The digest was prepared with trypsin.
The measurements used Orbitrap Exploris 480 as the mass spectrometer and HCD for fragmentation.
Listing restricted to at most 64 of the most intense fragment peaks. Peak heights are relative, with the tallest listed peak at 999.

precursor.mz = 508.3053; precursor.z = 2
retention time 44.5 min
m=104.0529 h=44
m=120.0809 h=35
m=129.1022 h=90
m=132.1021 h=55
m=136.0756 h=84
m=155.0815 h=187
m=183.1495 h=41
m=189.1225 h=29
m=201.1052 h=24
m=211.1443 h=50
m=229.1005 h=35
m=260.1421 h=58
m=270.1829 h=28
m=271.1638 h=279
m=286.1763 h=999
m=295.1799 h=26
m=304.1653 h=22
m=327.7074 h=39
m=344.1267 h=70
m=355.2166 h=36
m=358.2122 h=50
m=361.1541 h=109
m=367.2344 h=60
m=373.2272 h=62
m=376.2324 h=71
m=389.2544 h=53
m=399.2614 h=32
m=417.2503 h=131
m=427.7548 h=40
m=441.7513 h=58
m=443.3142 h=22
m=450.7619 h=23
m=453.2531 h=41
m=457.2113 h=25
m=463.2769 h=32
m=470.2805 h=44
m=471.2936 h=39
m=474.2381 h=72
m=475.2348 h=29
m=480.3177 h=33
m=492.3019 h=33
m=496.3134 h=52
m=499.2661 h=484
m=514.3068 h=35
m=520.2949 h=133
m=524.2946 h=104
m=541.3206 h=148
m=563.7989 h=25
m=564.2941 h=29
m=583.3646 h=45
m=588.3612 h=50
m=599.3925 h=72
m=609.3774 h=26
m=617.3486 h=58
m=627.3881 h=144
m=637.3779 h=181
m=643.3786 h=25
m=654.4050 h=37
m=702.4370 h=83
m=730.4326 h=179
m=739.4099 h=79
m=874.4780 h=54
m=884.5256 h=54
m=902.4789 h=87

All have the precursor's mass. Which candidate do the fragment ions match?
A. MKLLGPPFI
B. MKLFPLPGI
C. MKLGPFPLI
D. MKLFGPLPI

Candidate B, MKLFPLPGI.

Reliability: 0.99
Fragment matches:
- 286.1763: y3
- 730.4326: b6
- 520.2949: b4
- 702.4370: a6
- 373.2272: b3
- 260.1421: b2
- 617.3486: b5
- 132.1021: y1
- 389.2544: internal KLF
- 496.3134: y5
- 358.2122: internal LFP
- 104.0529: immonium M
- 471.2936: internal LFPL
- 355.2166: b3-H2O
- 120.0809: immonium F
- 492.3019: a4
- 399.2614: y4
- 189.1225: y2
- 643.3786: y6